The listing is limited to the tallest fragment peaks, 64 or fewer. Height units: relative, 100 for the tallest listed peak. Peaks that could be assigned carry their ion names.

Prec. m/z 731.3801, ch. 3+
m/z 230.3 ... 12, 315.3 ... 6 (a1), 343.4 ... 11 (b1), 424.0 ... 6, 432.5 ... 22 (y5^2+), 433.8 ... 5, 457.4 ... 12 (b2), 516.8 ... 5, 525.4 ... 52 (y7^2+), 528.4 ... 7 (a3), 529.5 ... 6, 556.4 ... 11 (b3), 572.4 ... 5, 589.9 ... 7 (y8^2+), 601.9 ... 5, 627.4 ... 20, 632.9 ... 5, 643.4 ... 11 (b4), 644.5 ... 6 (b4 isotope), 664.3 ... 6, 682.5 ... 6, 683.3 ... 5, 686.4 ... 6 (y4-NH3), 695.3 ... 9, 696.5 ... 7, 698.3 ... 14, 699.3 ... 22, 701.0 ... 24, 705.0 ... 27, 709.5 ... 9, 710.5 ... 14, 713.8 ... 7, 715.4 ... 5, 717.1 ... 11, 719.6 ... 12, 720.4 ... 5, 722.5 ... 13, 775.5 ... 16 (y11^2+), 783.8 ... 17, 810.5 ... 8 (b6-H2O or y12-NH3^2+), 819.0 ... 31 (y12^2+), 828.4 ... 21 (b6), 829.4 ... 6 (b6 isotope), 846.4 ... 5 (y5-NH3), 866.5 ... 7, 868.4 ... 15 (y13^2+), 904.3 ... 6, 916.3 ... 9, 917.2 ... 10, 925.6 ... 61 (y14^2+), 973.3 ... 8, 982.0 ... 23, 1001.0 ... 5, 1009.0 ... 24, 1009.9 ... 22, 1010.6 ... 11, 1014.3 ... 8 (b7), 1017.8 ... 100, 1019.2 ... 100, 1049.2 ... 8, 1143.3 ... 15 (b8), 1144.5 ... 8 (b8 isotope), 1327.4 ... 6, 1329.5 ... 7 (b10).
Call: [+229.1629]-INVSGQWEGEC[+57.0215]NGK[+229.1629]R [confident, 99%]
PTMs: a TMT 6/10/11-plex tag on the N-terminus, carbamidomethylation on C11 and a TMT 6/10/11-plex tag on K14
Chemical formula: C87[13C]8H152N26[15N]2O29S
Monoisotopic mass: 2191.1210 Da
Backbone bonds with an ion: 8 of 14
Protein: Adapter molecule crk (CRK, P46108)
Residues whose order the peaks leave open: G5-Q6, G9-E10, C11-R15

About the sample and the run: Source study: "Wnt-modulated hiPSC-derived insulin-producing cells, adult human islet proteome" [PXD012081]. Source organism: Homo sapiens. Experimental condition: run type: fraction series; material: hiPSC-derived pancreatic endocrine cells and adult pancreatic islets (mixed in TMT pool); extract: basic pH reversed-phase peptide fraction. The enzyme used for digestion was trypsin. Acquisition: CID on Orbitrap Fusion. Fragment tolerance: 0.5 m/z.